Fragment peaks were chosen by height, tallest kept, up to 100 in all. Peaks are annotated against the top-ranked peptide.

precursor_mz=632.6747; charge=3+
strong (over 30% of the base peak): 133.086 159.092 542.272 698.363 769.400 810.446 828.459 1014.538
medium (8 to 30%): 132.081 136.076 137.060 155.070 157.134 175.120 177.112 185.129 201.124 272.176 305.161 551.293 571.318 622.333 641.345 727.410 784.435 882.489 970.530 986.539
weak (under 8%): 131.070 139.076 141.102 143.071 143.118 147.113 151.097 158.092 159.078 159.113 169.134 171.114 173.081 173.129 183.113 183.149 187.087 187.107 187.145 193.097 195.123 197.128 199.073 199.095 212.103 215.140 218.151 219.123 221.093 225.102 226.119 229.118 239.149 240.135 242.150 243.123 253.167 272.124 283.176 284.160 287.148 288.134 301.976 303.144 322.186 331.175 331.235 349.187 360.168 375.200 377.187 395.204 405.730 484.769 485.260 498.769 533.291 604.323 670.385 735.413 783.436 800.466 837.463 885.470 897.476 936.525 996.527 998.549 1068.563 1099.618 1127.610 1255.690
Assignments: 322.186 = y2 +RF, 485.260 = y3 +Y, 542.272 = y4 +G, 641.345 = y5 +V, 698.363 = y6 +G, 769.400 = y7 +A, 882.489 = y8 +I, 1068.563 = y9 +W, 571.318 = b5, 670.385 = b6 +V, 727.410 = b7 +G, 828.459 = b8 +T, 1014.538 = b9 +W, 1127.610 = b10 +I, 1255.690 = b12 +AG, 305.161 = y2-17, 253.167 = b2-17, 810.446 = b8-18, 405.730 = b8-18^2, 996.527 = b9-18, 498.769 = b9-18^2, 800.466 = a8, 986.539 = a9, 157.134 = internal IA-28, 159.078 = internal GT, 159.113 = internal SV-28, 185.129 = internal IA, 187.107 = internal SV, 193.097 = internal GY-28, 221.093 = internal GY, 242.150 = internal IAG, 272.124 = internal DVG, 288.134 = internal TW, 136.076 = immonium Y, 159.092 = immonium W
Ranked matches:
1. IRSVDVGTWIAGVGYRF (confident, 99%)
PTMs: none
Formula: C88H134N24O23
Precursor error: -1.6 ppm

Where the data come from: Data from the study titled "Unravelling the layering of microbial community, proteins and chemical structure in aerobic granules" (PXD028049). Experimental condition: organism: microbial community (aerobic granular sludge); extract: cation exchange resin layer extraction, protein. The enzyme used for digestion was trypsin. The peptides were measured on Q Exactive HF.